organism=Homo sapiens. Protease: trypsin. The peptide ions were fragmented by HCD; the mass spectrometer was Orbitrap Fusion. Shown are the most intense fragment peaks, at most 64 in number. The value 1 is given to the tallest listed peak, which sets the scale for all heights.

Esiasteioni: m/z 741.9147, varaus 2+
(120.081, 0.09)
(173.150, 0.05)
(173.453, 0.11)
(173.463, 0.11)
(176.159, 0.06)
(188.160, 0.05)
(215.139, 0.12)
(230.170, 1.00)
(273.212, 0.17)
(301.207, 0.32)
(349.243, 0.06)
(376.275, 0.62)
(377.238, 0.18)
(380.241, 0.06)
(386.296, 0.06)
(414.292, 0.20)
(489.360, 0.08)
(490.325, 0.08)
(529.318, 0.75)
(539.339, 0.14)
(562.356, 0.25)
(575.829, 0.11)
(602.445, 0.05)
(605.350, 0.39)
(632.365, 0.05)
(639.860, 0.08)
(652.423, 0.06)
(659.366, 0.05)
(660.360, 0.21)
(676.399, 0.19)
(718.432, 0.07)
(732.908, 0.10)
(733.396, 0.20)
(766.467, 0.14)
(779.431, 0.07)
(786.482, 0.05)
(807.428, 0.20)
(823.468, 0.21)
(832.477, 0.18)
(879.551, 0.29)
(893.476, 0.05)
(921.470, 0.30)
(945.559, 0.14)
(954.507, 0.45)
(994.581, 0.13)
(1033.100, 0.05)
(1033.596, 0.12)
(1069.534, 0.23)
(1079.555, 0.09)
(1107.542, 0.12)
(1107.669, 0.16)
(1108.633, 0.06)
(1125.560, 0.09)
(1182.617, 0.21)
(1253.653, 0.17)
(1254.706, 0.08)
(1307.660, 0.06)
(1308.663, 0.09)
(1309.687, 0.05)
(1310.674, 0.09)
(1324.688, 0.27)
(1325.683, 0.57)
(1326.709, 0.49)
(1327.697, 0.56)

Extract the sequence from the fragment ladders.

Precursor m/z 741.9147, charge 2+, neutral mass 1481.815 Da.

Reading the y ions from the C-terminus, with water plus a proton (19.018) as the start:
y1 376.275: +357.257 = K(+229.16)
y2 562.356: +186.081 = W
y3 676.399: +114.043 = N
y4 823.468: +147.069 = F
y5 954.507: +131.039 = M
y6 1069.534: +115.027 = D
y7 1182.617: +113.083 = L/I
Subtracting the last y ion from MH+: 300.21 = A with the terminal +229.16

b fragments, read from the N-terminus, starting with one proton (1.007):
b1 301.207: +300.200 = A with the terminal +229.16
b2 414.292: +113.085 = L/I
b3 529.318: +115.026 = D
b4 660.360: +131.042 = M
b5 807.428: +147.068 = F
b6 921.470: +114.042 = N
b7 1107.542: +186.072 = W
Last b -> MH+ - H2O (whole peptide): 357.27 = K(+229.16)

[TMT6plex]-ALDMFNWK[TMT6plex] is the matched peptide, and its calculated mass is 1481.811 Da. Note that the steps do not separate L from I.

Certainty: 0.99
Ions assigned: intact tag 230.170 | b3 529.318 | y1 376.275 | y5 954.507 | b1 301.207 | b6 921.470 | y2 562.356 | y6 1069.534 | y4 823.468 | y7 1182.617 | b4 660.360 | precursor-NH3²⁺ 733.396 | b2 414.292 | b5 807.428 | y3 676.399 | a1 273.212 | b7 1107.542 | precursor-H2O²⁺ 732.908 | a7 1079.555 | immonium F 120.081 | a5 779.431 | a2 386.296 | y3-NH3 659.366 | a6 893.476 | a4 632.365